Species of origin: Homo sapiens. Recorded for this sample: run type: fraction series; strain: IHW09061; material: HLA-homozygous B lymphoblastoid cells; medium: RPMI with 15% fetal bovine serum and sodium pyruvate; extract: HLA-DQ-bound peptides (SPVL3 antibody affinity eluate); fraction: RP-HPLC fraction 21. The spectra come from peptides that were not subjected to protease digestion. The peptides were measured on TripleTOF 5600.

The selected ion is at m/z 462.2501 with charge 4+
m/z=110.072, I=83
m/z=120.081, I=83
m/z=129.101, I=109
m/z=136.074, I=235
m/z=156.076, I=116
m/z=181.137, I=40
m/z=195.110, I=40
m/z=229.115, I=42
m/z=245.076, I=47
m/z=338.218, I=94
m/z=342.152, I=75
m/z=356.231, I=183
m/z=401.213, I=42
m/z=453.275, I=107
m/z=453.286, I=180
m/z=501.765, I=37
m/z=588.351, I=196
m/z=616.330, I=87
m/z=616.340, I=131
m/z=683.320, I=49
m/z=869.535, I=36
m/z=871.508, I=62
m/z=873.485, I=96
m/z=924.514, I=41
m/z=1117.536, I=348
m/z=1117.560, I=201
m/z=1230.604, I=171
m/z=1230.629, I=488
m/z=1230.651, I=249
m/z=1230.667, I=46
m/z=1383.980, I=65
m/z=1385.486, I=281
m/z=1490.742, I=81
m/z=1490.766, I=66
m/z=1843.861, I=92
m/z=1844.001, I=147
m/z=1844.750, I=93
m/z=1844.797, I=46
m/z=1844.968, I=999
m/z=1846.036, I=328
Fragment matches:
| m/z | ion |
|---|---|
| 110.072 | H immonium |
| 120.081 | F immonium |
| 136.074 | Y immonium |
| 156.076 | y1 |
| 229.115 | internal LD |
| 245.076 | internal DE |
| 338.218 | b3-H2O |
| 342.152 | y2 |
| 356.231 | b3 |
| 453.286 | b4 |
| 501.765 | y7++ |
| 588.351 | a5 |
| 616.340 | b5 |
| 873.485 | y6 |
| 1117.536 | y8 |
| 1230.604 | b10-H2O |
| 1230.629 | y9 |
| 1490.742 | y11 |
Best hit: KVQPYLDEFQKKWH (99%)
Precursor mass error: +7.5 ppm
Intensity explained: 45%
Cleavages seen: 8 of 13
Protein match: Apolipoprotein A-I (APOA1, P15497)
Position in protein: 119-132
Species: Bos taurus